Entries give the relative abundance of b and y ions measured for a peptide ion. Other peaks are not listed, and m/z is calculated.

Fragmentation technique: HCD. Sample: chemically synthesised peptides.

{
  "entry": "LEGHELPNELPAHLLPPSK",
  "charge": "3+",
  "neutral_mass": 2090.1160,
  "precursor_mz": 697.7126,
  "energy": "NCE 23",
  "ms2": [[428.2504, 999, "y4"], [480.2873, 799, "y9^2"], [510.2433, 599, "b9^2"], [536.8293, 599, "y10^2"], [566.7853, 400, "b10^2"], [679.3409, 400, "b6"], [706.8984, 400, "y13^2"], [719.3597, 200, "b13^2"], [775.9017, 200, "b14^2"], [776.3937, 200, "b7"], [832.4437, 799, "b15^2"], [925.0020, 200, "y17^2"], [959.5673, 799, "y9"], [1019.4792, 400, "b9"], [1132.5634, 200, "b10"]]
}

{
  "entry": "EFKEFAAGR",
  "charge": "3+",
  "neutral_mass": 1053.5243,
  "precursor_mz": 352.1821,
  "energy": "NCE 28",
  "ms2": [[152.0924, 30, "y3^2"], [175.1190, 130, "y1"], [187.6110, 20, "y4^2"], [232.1404, 300, "y2"], [303.1775, 999, "y3"], [374.2146, 360, "y4"], [389.7140, 20, "y7^2"], [405.2133, 40, "b3"], [521.2831, 60, "y5"], [650.3256, 70, "y6"], [681.3243, 10, "b5"]]
}

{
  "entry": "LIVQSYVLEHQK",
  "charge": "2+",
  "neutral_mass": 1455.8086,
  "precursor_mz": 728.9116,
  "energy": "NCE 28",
  "ms2": [[147.1128, 150, "y1"], [227.1754, 999, "b2"], [275.1714, 150, "y2"], [326.2438, 200, "b3"], [412.2303, 250, "y3"], [541.2729, 250, "y4"], [566.2933, 150, "y9^2"], [615.8275, 999, "y10^2"], [654.3569, 400, "y5"], [672.3695, 100, "y11^2"], [753.4254, 250, "y6"], [916.4887, 300, "y7"], [1003.5208, 949, "y8"], [1131.5793, 549, "y9"], [1230.6477, 599, "y10"]]
}

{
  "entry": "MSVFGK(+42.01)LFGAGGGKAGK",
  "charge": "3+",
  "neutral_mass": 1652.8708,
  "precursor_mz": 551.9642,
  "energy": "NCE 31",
  "ms2": [[147.1128, 50, "y1"], [204.1343, 50, "y2"], [219.0798, 310, "b2"], [259.1583, 30, "y6^2"], [275.1714, 90, "y3"], [287.6690, 100, "y7^2"], [318.1482, 140, "b3"], [323.1876, 60, "y8^2"], [346.6754, 40, "b6^2"], [351.6983, 130, "y9^2"], [425.2325, 140, "y10^2"], [460.2878, 110, "y5"], [481.7745, 120, "y11^2"], [517.3093, 220, "y6"], [566.8273, 160, "y12^2"], [574.3307, 699, "y7"], [595.3380, 500, "y13^2"], [645.3679, 310, "y8"], [668.8723, 849, "y14^2"], [692.3436, 180, "b6"], [702.3893, 999, "y9"], [718.4064, 410, "y15^2"], [761.9225, 649, "y16^2"], [805.4277, 60, "b7"], [849.4577, 889, "y10"], [962.5418, 410, "y11"], [1189.6688, 150, "y13"]]
}

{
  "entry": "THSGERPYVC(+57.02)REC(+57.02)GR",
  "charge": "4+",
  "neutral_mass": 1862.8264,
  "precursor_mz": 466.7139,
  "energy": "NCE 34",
  "ms2": [[175.1190, 20, "y1"], [232.1404, 10, "y2"], [239.1139, 150, "b2"], [326.1459, 10, "b3"], [392.1711, 40, "y3"], [419.1764, 20, "y6^2"], [451.5485, 50, "y10^3"], [468.7105, 30, "y7^2"], [513.5699, 130, "y12^3"], [521.2137, 40, "y4"], [542.5806, 999, "y13^3"], [550.2422, 30, "y8^2"], [588.2668, 110, "y14^3"], [598.7686, 210, "y9^2"], [668.3110, 20, "b6"]]
}

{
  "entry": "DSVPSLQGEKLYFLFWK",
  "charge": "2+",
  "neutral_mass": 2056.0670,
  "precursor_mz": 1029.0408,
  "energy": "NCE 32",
  "ms2": [[147.1128, 110, "y1"], [203.0663, 130, "b2"], [302.1347, 60, "b3"], [333.1921, 450, "y2"], [399.1874, 20, "b4"], [480.2605, 240, "y3"], [593.3446, 100, "y4"], [599.3035, 20, "b6"], [727.3621, 30, "b7"], [729.8926, 30, "y11^2"], [740.4130, 150, "y5"], [786.4347, 70, "y12^2"], [829.9507, 40, "y13^2"], [878.4771, 999, "y14^2"], [903.4763, 110, "y6"], [928.0113, 50, "y15^2"], [971.5273, 30, "y16^2"], [1016.5604, 130, "y7"], [1144.6554, 60, "y8"], [1154.6052, 30, "b11"], [1273.6980, 30, "y9"], [1330.7194, 160, "y10"], [1458.7780, 50, "y11"], [1571.8621, 10, "y12"], [1658.8940, 10, "y13"], [1755.9469, 50, "y14"]]
}

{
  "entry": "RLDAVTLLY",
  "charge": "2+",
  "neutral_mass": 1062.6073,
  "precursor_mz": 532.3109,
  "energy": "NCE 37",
  "ms2": [[182.0812, 390, "y1"], [295.1652, 150, "y2"], [328.6899, 50, "b6^2"], [385.2194, 140, "b3"], [456.2565, 170, "b4"], [555.3250, 190, "b5"], [656.3726, 819, "b6"], [769.4567, 999, "b7"], [882.5407, 200, "b8"]]
}

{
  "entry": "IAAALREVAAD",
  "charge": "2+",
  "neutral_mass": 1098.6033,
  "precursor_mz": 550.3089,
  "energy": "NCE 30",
  "ms2": [[134.0448, 440, "y1"], [185.1284, 639, "b2"], [205.0819, 390, "y2"], [256.1656, 250, "b3"], [276.1190, 90, "y3"], [327.2027, 110, "b4"], [412.7531, 80, "b8^2"], [440.2867, 60, "b5"], [448.2716, 70, "b9^2"], [596.3879, 50, "b6"], [660.3311, 150, "y6"], [725.4304, 110, "b7"], [773.4152, 230, "y7"], [824.4988, 300, "b8"], [844.4523, 260, "y8"], [895.5359, 450, "b9"], [915.4894, 999, "y9"], [966.5731, 110, "b10"], [986.5266, 519, "y10"]]
}

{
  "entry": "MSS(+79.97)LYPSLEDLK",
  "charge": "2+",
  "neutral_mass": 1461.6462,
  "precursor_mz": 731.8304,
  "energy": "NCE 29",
  "ms2": [[147.1128, 40, "y1"], [219.0798, 50, "b2"], [260.1969, 70, "y2"], [375.2238, 40, "y3"], [386.0782, 40, "b3"], [482.7529, 30, "y8^2"], [499.1622, 10, "b4"], [504.2664, 20, "y4"], [662.2255, 10, "b5"], [704.3825, 50, "y6"], [801.4352, 999, "y7"], [964.4986, 260, "y8"], [1077.5826, 30, "y9"], [1244.5811, 20, "y10"]]
}

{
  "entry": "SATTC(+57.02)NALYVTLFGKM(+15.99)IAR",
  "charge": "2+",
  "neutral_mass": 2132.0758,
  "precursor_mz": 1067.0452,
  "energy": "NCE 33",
  "ms2": [[159.0764, 92, "b2"], [175.1190, 522, "y1"], [246.1561, 92, "y2"], [260.1241, 138, "b3"], [521.2025, 123, "b5"], [691.3920, 476, "y6"], [706.2825, 507, "b7"], [819.3665, 169, "b8"], [838.4604, 553, "y7"], [886.9630, 123, "y15^2"], [937.4868, 123, "y16^2"], [951.5444, 446, "y8"], [1052.5922, 999, "y9"], [1151.6605, 891, "y10"], [1314.7239, 999, "y11"], [1427.8079, 384, "y12"]]
}

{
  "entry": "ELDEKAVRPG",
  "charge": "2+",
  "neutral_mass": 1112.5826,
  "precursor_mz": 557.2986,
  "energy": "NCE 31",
  "ms2": [[173.0921, 230, "y2"], [243.1339, 140, "b2"], [314.2005, 100, "y6^2"], [329.1932, 330, "y3"], [358.1609, 130, "b3"], [378.7218, 300, "y7^2"], [428.2616, 320, "y4"], [436.2352, 679, "y8^2"], [471.2562, 180, "b8^2"], [487.2035, 80, "b4"], [492.7773, 440, "y9^2"], [499.2987, 999, "y5"], [519.7825, 20, "b9^2"], [615.2985, 20, "b5"], [627.3937, 519, "y6"], [686.3356, 70, "b6"], [756.4363, 300, "y7"], [785.4039, 60, "b7"], [871.4632, 529, "y8"], [941.5051, 70, "b8"]]
}

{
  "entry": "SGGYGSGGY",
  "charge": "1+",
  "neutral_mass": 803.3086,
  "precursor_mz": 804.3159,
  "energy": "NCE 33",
  "ms2": [[145.0608, 260, "b2"], [182.0812, 509, "y1"], [202.0822, 539, "b3"], [239.1026, 659, "y2"], [296.1241, 470, "y3"], [365.1456, 370, "b4"], [383.1561, 340, "y4"], [422.1670, 999, "b5"], [440.1776, 460, "y5"], [509.1991, 130, "b6"], [566.2205, 60, "b7"], [603.2409, 200, "y6"], [623.2420, 60, "b8"], [660.2624, 80, "y7"]]
}

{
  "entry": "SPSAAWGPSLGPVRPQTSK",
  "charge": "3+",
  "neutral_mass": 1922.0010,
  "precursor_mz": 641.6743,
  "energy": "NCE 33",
  "ms2": [[147.1128, 240, "y1"], [185.0921, 380, "b2"], [234.1448, 90, "y2"], [272.1241, 160, "b3"], [335.1925, 30, "y3"], [343.1612, 150, "b4"], [414.1983, 220, "b5"], [456.7667, 30, "y8^2"], [485.2774, 140, "y9^2"], [541.8195, 90, "y10^2"], [560.3038, 150, "y5"], [585.3355, 110, "y11^2"], [600.2776, 30, "b6"], [633.8619, 669, "y12^2"], [657.2991, 80, "b7"], [662.3726, 999, "y13^2"], [716.4050, 100, "y6"], [755.4122, 629, "y14^2"], [790.9308, 380, "y15^2"], [826.4493, 140, "y16^2"], [869.9654, 280, "y17^2"], [912.5261, 320, "y8"], [969.5476, 719, "y9"], [1082.6317, 120, "y10"], [1169.6637, 70, "y11"], [1266.7164, 110, "y12"], [1323.7379, 140, "y13"]]
}